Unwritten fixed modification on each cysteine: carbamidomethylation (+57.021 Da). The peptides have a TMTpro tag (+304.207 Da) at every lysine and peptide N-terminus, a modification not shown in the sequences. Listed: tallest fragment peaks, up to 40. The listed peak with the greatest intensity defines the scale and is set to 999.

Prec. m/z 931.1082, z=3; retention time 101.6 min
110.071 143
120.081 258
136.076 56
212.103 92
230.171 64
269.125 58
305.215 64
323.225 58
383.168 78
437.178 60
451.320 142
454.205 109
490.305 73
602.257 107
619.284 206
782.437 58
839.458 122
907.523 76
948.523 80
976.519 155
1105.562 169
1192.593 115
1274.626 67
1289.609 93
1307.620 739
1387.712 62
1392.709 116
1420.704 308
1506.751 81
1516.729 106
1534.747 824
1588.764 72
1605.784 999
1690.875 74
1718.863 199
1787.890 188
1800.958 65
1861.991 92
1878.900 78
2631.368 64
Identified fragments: 619.28: y6; 782.44: b4; 839.46: b5 +G; 976.52: b6 +H; 1105.56: b7 +E; 1192.59: b8 +S; 1307.62: b9 +D; 1420.70: b10 +I; 1534.75: b11 +N; 1605.78: b12 +A; 1718.86: b13 +I; 1878.90: b14 +C; 602.26: y6-NH3; 1289.61: b9-H2O; 1516.73: b11-H2O; 1588.76: b12-NH3; 948.52: a6; 1392.71: a10; 1506.75: a11; 1690.88: a13; 212.10: PN internal; 269.13: PNG internal; 383.17: PNGN internal; 454.21: PNGNA internal; 110.07: imm(H); 120.08: imm(F); 305.22: intact tag
Suggested sequence: QTFTGHESDINAICFFPNGNAF, probability 99%
Molecular formula: C119[13C]7H180N30[15N]2O38S | Calculated mass: 2790.3033 Da | Mass error: -0.2 ppm | Matched intensity: 84% | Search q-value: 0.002 | Termini: one end was not made by the enzyme | Order not shown by the fragments: Q1-T4, P17-F22

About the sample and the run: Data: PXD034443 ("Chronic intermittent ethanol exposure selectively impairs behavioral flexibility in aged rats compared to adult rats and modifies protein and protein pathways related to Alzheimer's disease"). The sample was taken from Rattus norvegicus. Sample details: material: hippocampus; time: young adult (8 weeks old at start); tmt mix: ethanol gavage and water gavage rats; fraction: 2. Peptides were generated by digestion with trypsin. Spectrometer: Q Exactive HF.